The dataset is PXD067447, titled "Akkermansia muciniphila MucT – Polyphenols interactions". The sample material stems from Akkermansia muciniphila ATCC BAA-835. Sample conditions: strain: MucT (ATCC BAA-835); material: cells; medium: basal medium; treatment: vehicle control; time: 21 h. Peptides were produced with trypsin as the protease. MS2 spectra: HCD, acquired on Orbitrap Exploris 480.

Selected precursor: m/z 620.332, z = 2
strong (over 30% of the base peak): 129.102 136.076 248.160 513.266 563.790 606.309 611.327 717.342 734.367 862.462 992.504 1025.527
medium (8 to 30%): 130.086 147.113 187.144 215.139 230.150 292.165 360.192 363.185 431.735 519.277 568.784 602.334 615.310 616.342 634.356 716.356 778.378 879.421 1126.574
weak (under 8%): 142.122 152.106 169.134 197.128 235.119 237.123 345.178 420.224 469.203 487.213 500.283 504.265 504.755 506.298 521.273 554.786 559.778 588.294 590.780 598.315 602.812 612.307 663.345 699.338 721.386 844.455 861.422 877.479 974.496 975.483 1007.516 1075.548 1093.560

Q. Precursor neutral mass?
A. Neutral mass = 2 × (m/z − 1.00728) = 1238.649 Da.

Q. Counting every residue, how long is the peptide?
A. 11 residues.

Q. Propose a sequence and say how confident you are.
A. LTYKQSGVDTK
Certainty: 0.99

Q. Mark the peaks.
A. {"129.102": "y1-H2O+", "130.086": "y1-NH3+", "136.076": "imm. Y", "147.113": "y1+", "187.144": "a2+", "197.128": "b2-H2O+", "215.139": "b2+", "230.150": "y2-H2O+", "248.160": "y2+", "292.165": "YK internal", "345.178": "y3-H2O+", "360.192": "b3-H2O+", "363.185": "y3+", "420.224": "YKQ internal", "431.735": "y8++", "504.265": "y9-H2O++", "504.755": "y9-NH3++", "506.298": "b4+", "513.266": "y9++", "519.277": "y5+", "521.273": "TYKQ internal", "554.786": "y10-H2O++", "563.790": "y10++", "588.294": "y6-H2O+", "606.309": "y6+", "611.327": "precursor-H2O++", "616.342": "b5-H2O+", "634.356": "b5+", "716.356": "y7-H2O+", "717.342": "y7-NH3+", "721.386": "b6+", "734.367": "y7+", "844.455": "y8-H2O+", "862.462": "y8+", "877.479": "b8+", "974.496": "b9-H2O+", "975.483": "b9-NH3+", "992.504": "b9+", "1007.516": "y9-H2O+", "1025.527": "y9+", "1075.548": "b10-H2O+", "1093.560": "b10+", "1126.574": "y10+"}

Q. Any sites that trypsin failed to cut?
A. missed=1; after K4.

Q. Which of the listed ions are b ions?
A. b2, b4, b5, b6, b8, b9 and b10.